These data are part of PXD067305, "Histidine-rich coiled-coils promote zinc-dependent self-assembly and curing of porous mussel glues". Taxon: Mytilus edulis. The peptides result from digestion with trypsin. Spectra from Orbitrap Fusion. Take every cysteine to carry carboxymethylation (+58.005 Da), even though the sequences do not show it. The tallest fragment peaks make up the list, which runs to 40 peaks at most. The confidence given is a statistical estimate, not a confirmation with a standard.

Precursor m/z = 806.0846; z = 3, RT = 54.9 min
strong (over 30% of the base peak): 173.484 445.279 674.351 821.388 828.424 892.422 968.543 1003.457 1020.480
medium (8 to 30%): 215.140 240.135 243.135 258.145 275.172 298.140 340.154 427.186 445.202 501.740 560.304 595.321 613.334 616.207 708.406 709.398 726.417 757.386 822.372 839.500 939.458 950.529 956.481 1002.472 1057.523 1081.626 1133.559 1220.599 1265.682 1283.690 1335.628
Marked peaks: y2 +QK at 275.172, y4 +GL at 445.279, y5 +D at 560.304, y6 +N at 674.351, y7 +M[Oxidation] at 821.388, y8 +A at 892.422, y9 +Q at 1020.480, y10 +L at 1133.559, y11 +S at 1220.599, y12 +D at 1335.628, b2 +EK at 258.145, b5 +NQL at 613.334, b6 +I at 726.417, b7 +I at 839.500, b8 +E at 968.543, b9 +I at 1081.626, b11 +DS at 1283.690, y7-CH4SO at 757.386, y8-CH4SO at 828.424, y9-CH4SO at 956.481, y9-H2O at 1002.472, y9-NH3 at 1003.457, y9-H2O^2+ at 501.740, b2-H2O at 240.135, b5-H2O at 595.321, b6-H2O at 708.406, b6-NH3 at 709.398, b8-H2O at 950.529, b11-H2O at 1265.682, IE-CO internal at 215.140, IE internal at 243.135
Candidate peptides:
- EKNQLIIEIDSLQAM[Oxidation]NDGLQK: near certain
Mods: oxidation on M15 | Formula: C102H174N28O37S | Monoisotopic mass: 2415.2315 Da | Matched intensity: 82% | Cleavages seen: 15 of 20 | Protein match: Paramyosin (MEDL_24660, A0A8S3RM96) | Order taken from the database: E1-K2, N3-L5, G18-L19, Q20-K21